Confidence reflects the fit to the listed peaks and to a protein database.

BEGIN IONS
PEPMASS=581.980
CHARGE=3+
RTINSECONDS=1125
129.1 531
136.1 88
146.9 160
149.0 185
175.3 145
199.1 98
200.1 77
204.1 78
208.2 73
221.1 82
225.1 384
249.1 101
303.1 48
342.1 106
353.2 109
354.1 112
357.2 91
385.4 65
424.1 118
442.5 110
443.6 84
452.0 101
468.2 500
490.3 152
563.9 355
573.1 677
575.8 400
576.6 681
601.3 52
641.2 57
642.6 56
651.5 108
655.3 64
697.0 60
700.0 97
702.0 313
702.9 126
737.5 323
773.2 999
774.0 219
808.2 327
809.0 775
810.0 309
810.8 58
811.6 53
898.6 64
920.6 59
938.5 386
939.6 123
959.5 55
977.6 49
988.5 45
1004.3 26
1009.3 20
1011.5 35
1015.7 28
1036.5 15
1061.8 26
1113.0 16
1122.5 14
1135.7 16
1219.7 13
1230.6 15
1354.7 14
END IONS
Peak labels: y15++ 773.2 | y13+++ 468.2 | y16++ 808.2 | y14++ 737.5 | y13++ 702.0 | y1+ 175.3 | y12++ 651.5 | b4+ 342.1 | b3++ 136.1 | y11+ 1230.6
Potential peptides: {"KAAATAANTGPRQPFSR": "90%"}
Chemical formula: C74H122N26O23
Calculated mass: 1742.9176 Da
Explained intensity: 27%
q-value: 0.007
Taxon: Mus musculus
Precursor neutral mass: 1742.918 Da
Order taken from the database: A7-S16

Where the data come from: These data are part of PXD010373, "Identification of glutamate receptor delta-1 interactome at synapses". Organism(s): Mus musculus. Sample conditions: strain: Swiss; material: brain synaptic membrane fraction; time: postnatal day 15; extract: immunoprecipitation, on-bead tryptic digest. The digesting enzyme was trypsin. How were the spectra acquired? On Orbitrap Fusion Lumos, using HCD. Low-resolution MS/MS; allow 0.5 m/z on fragment masses.